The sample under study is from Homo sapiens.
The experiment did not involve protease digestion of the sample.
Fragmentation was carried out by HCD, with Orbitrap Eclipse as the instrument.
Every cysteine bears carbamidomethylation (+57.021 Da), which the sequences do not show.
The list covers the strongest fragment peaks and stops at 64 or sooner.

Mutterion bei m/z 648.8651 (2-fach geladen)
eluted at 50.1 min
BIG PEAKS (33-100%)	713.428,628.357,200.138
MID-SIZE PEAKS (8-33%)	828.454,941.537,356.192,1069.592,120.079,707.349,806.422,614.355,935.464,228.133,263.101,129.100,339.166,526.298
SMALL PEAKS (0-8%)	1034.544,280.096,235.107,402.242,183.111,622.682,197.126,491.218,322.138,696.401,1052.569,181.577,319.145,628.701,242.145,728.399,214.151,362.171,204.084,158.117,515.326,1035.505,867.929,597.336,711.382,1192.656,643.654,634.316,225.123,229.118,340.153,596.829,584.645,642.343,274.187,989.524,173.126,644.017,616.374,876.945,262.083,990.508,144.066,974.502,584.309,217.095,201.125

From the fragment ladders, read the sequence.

The precursor's neutral mass is 1295.716 Da, given m/z 648.8651 and charge 2+.

y ladder, read from the C-terminal end, beginning with water plus a proton (19.018):
y2 274.187: +255.169 = a gap that may be R + V (this step gives no order)
y3 402.242: +128.055 = Q
y4 515.326: +113.084 = L/I
y5 616.374: +101.048 = T
y6 713.428: +97.054 = P
y7 828.454: +115.026 = D
y8 941.537: +113.083 = L/I
y9 1069.592: +128.055 = Q
Whole peptide (MH+) minus the last y ion: 227.13 = a gap that may be A + R, or L/I + N, or Q + V (this step gives no order)

The b series goes from the N-terminus, and its starting value is a proton (1.007):
b2 228.133: +227.126 = a gap that may be A + R, or L/I + N, or Q + V (this step gives no order)
b3 356.192: +128.059 = Q
b5 584.309: +228.117 = a gap that may be D + L/I, or E + V (this step gives no order)

Partial sequence: [227.126 Da]QLDPTLQ[255.169 Da]. Mass does not tell L from I, so L stands for either.

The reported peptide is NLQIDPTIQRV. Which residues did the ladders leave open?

227.126 = NL (calculated 227.127)
255.169 = RV (calculated 255.170)
The whole peptide comes to 1295.720 Da, against 1295.716 measured.

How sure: 0.99
Fragment assignments:
y6 713.43
a2 200.14
y7 828.45
y8 941.54
b3 356.19
y9 1069.59
b2 228.13
b3-NH3 339.17
y9-H2O(2+) 526.30
y3 402.24
y6-NH3 696.40
y9-NH3 1052.57
y4 515.33
int. ID 229.12
y2 274.19
y5 616.37
b5 584.31